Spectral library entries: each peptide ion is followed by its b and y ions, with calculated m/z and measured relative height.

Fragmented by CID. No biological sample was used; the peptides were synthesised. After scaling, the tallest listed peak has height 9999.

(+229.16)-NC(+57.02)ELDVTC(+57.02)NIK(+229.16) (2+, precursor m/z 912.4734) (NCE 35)
m=344.213;h=600 (b1)
m=376.276;h=2900 (y1)
m=489.360;h=700 (y2)
m=504.244;h=600 (b2)
m=603.403;h=1000 (y3)
m=633.286;h=2400 (b3)
m=740.870;h=200 (y10++)
m=746.370;h=1600 (b4)
m=763.433;h=1600 (y4)
m=861.397;h=9999 (b5)
m=864.481;h=3601 (y5)
m=960.466;h=2900 (b6)
m=963.549;h=6298 (y6)
m=1061.513;h=1400 (b7)
m=1078.576;h=1899 (y7)
m=1191.661;h=1899 (y8)
m=1221.544;h=500 (b8)
m=1320.703;h=700 (y9)
m=1335.587;h=900 (b9)
m=1448.671;h=2300 (b10)
m=1480.734;h=800 (y10)

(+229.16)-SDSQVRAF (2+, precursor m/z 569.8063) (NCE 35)
m=166.086;h=200 (y1)
m=237.123;h=400 (y2)
m=310.679;h=100 (y5++)
m=317.202;h=600 (b1)
m=393.224;h=400 (y3)
m=432.229;h=9501 (b2)
m=451.748;h=8598 (b6++)
m=487.267;h=2099 (b7++)
m=492.293;h=600 (y4)
m=519.261;h=700 (b3)
m=620.352;h=400 (y5)
m=647.320;h=4099 (b4)
m=707.383;h=9999 (y6)
m=746.388;h=2300 (b5)
m=822.410;h=800 (y7)

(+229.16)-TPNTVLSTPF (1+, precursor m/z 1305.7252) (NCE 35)
m=542.314;h=300 (b3)
m=564.303;h=200 (y5)
m=643.361;h=1400 (b4)
m=742.430;h=3701 (b5)
m=855.514;h=4799 (b6)
m=942.546;h=4599 (b7)
m=975.515;h=700 (y9)
m=1043.593;h=9999 (b8)
m=1140.646;h=200 (b9)

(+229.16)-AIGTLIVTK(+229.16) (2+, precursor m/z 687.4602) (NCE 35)
m=301.207;h=6000 (b1)
m=376.276;h=3999 (y1)
m=414.291;h=4799 (b2)
m=471.313;h=2700 (b3)
m=477.323;h=8398 (y2)
m=572.361;h=7597 (b4)
m=576.392;h=9999 (y3)
m=689.476;h=100 (y4)
m=798.529;h=8100 (b6)
m=802.560;h=3999 (y5)
m=897.597;h=4699 (b7)
m=903.608;h=2400 (y6)
m=960.629;h=9101 (y7)
m=998.645;h=1899 (b8)
m=1073.713;h=4599 (y8)

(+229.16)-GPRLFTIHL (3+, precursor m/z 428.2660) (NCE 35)
m=269.161;h=400 (y2)
m=270.676;h=200 (b3++)
m=451.276;h=800 (b6++)
m=498.803;h=400 (y8++)
m=507.819;h=9999 (b7++)
m=576.348;h=4099 (b8++)
m=901.546;h=100 (b6)
m=1014.630;h=100 (b7)

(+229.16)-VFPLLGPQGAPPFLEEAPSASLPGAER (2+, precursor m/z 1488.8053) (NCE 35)
m=476.307;h=1000 (b2)
m=529.273;h=800 (y5)
m=573.360;h=300 (b3)
m=642.357;h=200 (y6)
m=686.444;h=1800 (b4)
m=713.862;h=100 (y14++)
m=729.389;h=400 (y7)
m=799.528;h=2600 (b5)
m=800.426;h=900 (y8)
m=856.549;h=1800 (b6)
m=884.449;h=600 (y17++)
m=887.458;h=200 (y9)
m=984.511;h=2600 (y10)
m=1055.548;h=2099 (y11)
m=1081.661;h=700 (b8)
m=1089.545;h=100 (y22++)
m=1138.682;h=1700 (b9)
m=1184.591;h=1100 (y12)
m=1209.719;h=4899 (b10)
m=1251.155;h=200 (y25++)
m=1306.772;h=100 (b11)
m=1313.633;h=800 (y13)
m=1324.690;h=500 (y26++)
m=1426.717;h=600 (y14)
m=1550.893;h=300 (b13)
m=1573.786;h=600 (y15)
m=1663.977;h=200 (b14)
m=1670.838;h=800 (y16)
m=1767.891;h=9999 (y17)
m=1793.020;h=300 (b15)
m=1838.928;h=600 (y18)
m=1895.950;h=1100 (y19)
m=1922.062;h=500 (b16)
m=1993.100;h=700 (b17)

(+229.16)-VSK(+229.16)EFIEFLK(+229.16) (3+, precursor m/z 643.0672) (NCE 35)
m=329.239;h=1000 (b1)
m=376.276;h=3200 (y1)
m=387.268;h=800 (b3++)
m=416.271;h=200 (b2)
m=451.789;h=6401 (b4++)
m=489.360;h=2800 (y2)
m=525.323;h=9999 (b5++)
m=581.865;h=7099 (b6++)
m=636.428;h=4099 (y3)
m=646.387;h=1899 (b7++)
m=719.921;h=6000 (b8++)
m=756.466;h=800 (y8++)
m=765.471;h=4699 (y4)
m=776.463;h=2700 (b9++)
m=799.982;h=6298 (y9++)
m=878.555;h=3899 (y5)
m=902.571;h=300 (b4)
m=1025.623;h=1400 (y6)
m=1049.640;h=300 (b5)
m=1154.666;h=400 (y7)
m=1162.724;h=300 (b6)
m=1291.766;h=300 (b7)
m=1438.835;h=100 (b8)